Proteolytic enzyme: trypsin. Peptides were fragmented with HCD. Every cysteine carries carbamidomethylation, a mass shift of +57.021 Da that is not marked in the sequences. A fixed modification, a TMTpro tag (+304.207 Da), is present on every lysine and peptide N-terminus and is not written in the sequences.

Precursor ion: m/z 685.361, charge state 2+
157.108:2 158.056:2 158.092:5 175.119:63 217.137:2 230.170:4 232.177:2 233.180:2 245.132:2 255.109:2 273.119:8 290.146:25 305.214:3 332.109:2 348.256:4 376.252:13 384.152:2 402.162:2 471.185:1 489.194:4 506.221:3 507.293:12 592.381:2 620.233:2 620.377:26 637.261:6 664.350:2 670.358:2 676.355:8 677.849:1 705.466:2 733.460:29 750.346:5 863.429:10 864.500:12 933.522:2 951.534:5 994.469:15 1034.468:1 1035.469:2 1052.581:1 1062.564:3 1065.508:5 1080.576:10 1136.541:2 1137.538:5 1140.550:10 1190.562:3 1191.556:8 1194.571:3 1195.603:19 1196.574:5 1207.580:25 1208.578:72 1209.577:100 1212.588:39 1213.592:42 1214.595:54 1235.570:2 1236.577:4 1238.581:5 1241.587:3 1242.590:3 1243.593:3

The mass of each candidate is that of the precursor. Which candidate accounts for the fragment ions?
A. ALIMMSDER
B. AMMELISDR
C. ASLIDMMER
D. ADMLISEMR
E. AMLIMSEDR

The peptide is AMLIMSEDR (E).

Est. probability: 0.99
Fragment assignments:
y1	175.119
y2	290.146
y4	506.221
y5	637.261
y6	750.346
y7	863.429
y8	994.469
b1	376.252
b2	507.293
b3	620.377
b4	733.460
b5	864.500
b6	951.534
b7	1080.576
b8	1195.603
y1-18	157.108
y1-17	158.092
y2-17	273.119
y3-17	402.162
y4-17	489.194
y5-17	620.233
b6-18	933.522
b7-18	1062.564
a1	348.256
a3	592.381
a4	705.466
a7	1052.581
p-18^2	676.355
internal ML-28	217.137
internal ML	245.132
internal SED	332.109
whole tag	305.214